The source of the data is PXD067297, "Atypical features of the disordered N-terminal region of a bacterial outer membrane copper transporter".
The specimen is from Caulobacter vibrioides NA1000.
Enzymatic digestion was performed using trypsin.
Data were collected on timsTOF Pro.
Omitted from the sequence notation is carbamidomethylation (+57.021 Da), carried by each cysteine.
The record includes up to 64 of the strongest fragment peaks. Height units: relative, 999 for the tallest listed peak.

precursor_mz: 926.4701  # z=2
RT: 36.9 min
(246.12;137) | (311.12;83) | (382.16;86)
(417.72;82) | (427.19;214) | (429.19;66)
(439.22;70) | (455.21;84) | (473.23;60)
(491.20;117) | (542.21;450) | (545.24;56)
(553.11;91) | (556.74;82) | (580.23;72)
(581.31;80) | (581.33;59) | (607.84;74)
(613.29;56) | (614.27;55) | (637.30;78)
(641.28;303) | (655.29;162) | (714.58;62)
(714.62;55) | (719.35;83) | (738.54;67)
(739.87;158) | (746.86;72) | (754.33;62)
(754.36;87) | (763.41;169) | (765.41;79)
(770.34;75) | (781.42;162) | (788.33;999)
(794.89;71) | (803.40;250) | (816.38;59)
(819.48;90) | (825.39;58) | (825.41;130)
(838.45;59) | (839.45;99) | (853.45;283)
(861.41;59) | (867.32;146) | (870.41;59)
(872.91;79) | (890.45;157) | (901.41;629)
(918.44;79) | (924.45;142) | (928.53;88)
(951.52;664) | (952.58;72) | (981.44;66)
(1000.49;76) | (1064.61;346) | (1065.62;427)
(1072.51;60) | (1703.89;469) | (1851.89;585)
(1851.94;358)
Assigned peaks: 491.20 = y4, 788.33 = y7, 901.41 = y8, 1000.49 = y9, 439.22 = b4, 581.31 = b6, 781.42 = b8, 951.52 = b10, 1064.61 = b11, 581.33 = b12^2, 803.40 = b16^2, 763.41 = b8-18, 417.72 = b9-18^2, 1851.94 = prec, 542.21 = internal-PEAED, 641.28 = internal-PEAEDV, 1065.62 = b11 13C
Candidate: IHTSAATVAVLPEAEDVE
Confidence: almost certain
Elemental formula: C80H130N20O30 | Mass error: -0.3 ppm | Share of listed intensity explained: 50% | Bonds covered: 9 of 17 | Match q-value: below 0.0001 | Observed mass: 1850.926 Da | Order not fixed by the main ion series: I1-S4, T7-V8, E13-A14, E15-D16, V17-E18